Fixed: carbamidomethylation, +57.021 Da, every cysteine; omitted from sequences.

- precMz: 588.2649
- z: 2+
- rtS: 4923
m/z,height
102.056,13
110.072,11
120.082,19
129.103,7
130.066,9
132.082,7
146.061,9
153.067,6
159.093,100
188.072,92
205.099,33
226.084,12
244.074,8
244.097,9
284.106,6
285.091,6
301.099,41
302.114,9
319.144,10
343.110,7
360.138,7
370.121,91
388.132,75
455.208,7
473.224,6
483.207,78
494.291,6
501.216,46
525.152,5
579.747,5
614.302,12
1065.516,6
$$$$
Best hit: [Delta:H(2)C(2)]-CGGSLINENW
Probability correct: 90%
Competing matches: none
Mods: an acetaldehyde adduct on the N-terminus; Precursor error: +6.4 ppm; Explained intensity: 70%; Bonds covered: 7 of 9; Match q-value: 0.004; From protein: Chymotrypsinogen A (P00766)
Identified fragments: 102.056 is E immonium; 159.093 is W immonium; 205.099 is y1; 244.074 is b2; 301.099 is b3; 302.114 is y2-NH3; 319.144 is y2; 360.138 is a4; 370.121 is b4-H2O; 388.132 is b4; 473.224 is a5; 483.207 is b5-H2O; 501.216 is b5; 579.747 is p-NH3^2+; 614.302 is b6

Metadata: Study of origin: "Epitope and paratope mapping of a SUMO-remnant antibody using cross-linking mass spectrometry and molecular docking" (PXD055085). The sample was sourced from Oryctolagus sp. 'Rabbit_OD'. Conditions of this sample: material: purified SUMO-remnant antibody; treatment: cross-linked with NQTGG peptide (DSS). Digest: chymotrypsin.